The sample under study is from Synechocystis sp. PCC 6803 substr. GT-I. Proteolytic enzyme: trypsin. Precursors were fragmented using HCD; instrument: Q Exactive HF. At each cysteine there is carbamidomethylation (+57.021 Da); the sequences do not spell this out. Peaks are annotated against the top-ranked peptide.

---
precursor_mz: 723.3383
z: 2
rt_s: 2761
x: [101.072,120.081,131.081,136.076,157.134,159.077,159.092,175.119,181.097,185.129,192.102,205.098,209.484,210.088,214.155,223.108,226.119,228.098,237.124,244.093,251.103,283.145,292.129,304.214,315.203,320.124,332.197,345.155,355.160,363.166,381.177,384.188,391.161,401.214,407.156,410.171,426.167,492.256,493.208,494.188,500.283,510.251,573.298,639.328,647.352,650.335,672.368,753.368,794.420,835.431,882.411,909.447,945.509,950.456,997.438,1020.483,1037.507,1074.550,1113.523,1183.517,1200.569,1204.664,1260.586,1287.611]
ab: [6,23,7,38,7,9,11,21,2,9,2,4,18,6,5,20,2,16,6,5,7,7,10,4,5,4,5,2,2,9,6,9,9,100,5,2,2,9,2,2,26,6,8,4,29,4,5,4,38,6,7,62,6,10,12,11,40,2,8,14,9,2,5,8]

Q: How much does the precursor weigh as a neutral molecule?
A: Multiplying (m/z − 1.00728) by 2 gives a neutral mass of 1444.662 Da.

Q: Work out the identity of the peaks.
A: y1 +R (175.119) | y3 +PE (401.214) | y4 +V (500.283) | y5 +F (647.352) | y6 +F (794.420) | y7 +D (909.447) | y8 +Q (1037.507) | y9 +Y (1200.569) | y10 +S (1287.611) | b2 +AS (159.077) | y3-NH3 (384.188) | y8-NH3 (1020.483) | y8-H2O(2+) (510.251) | b3-H2O (228.098) | b4-H2O (391.161) | a2 (131.081) | SY-CO internal (223.108) | QD internal (244.093) | SY internal (251.103) | YQ internal (292.129) | YQD internal (407.156) | DFF internal (410.171) | SYQD internal (494.188) | imm(Q) (101.072) | imm(F) (120.081) | imm(Y) (136.076)

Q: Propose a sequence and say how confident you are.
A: ASSYQDFFVPER
Reliability: 0.99
Likely co-fragmented peptide: LAFYDYVGNSPAK (2+, m/z 722.86): b2 (185.129) | y3 (315.203) | b3 (332.197) | y6 (573.298) | y7 (672.368) | y8 (835.431) | y9 (950.456) | y10 (1113.523) | y11 (1260.586)